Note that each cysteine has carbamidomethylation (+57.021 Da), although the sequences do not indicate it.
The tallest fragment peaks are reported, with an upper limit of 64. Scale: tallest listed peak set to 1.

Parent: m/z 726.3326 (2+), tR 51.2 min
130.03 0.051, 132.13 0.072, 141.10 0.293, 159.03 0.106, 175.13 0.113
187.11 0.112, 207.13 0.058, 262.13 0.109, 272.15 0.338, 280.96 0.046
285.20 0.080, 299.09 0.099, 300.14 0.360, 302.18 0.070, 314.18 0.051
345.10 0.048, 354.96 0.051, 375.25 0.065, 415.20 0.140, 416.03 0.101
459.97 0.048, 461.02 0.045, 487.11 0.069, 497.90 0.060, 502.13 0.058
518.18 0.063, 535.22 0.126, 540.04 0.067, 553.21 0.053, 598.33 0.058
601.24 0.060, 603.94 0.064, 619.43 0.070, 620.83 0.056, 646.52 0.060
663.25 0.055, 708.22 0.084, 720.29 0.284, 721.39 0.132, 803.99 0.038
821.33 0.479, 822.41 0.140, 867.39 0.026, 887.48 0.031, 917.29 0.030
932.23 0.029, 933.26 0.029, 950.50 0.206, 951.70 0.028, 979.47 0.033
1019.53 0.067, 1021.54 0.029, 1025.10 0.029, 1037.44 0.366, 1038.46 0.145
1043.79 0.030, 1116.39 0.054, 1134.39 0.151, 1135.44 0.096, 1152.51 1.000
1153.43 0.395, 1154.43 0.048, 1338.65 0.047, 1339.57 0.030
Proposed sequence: LWDSETGQCISR, almost certain, 99%
Mods: only the fixed ones
Formula: C60H94N18O22S
Precursor error: -0.3 ppm
Explained intensity: 67%
Bonds covered: 11 of 11
Protein match: Pre-mRNA-processing factor 17 (cdc40, Q5I0F8)
Protein positions: 357-368
Protein's organism: Danio rerio
Neutral mass: 1450.651 Da
Residues the ladder does not order: none
What each peak is: 159.03 imm W; 175.13 y1; 262.13 y2; 272.15 a2; 300.14 b2; 375.25 y3; 415.20 b3; 502.13 b4; 518.18 y4-NH3; 535.22 y4; 663.25 y5; 720.29 y6; 721.39 y6 isotope; 821.33 y7; 822.41 y7 isotope; 917.29 b8; 950.50 y8; 1019.53 y9-H2O; 1037.44 y9; 1038.46 y9 isotope; 1134.39 y10-H2O; 1152.51 y10; 1153.43 y10 isotope; 1338.65 y11; 1339.57 y11 isotope

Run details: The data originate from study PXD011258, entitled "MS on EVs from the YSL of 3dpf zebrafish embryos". The sample derives from Danio rerio. The study characterises extracellular vesicles (exosomes) in zebrafish using CD63-pHluorin as a marker. EVs from cultured zebrafish fibroblasts were profiled first. Then EVs from dissociated 3 dpf embryos expressing CD63-pHluorin in the yolk syncytial layer were enriched by GFP-trap and compared with a background pull-down from non-expressing control embryos. Experimental condition: material: extracellular vesicles. The enzyme used for digestion was trypsin. Instrument used: LTQ Orbitrap. Fragmentation used: HCD. Fragment tolerance: 0.5 m/z.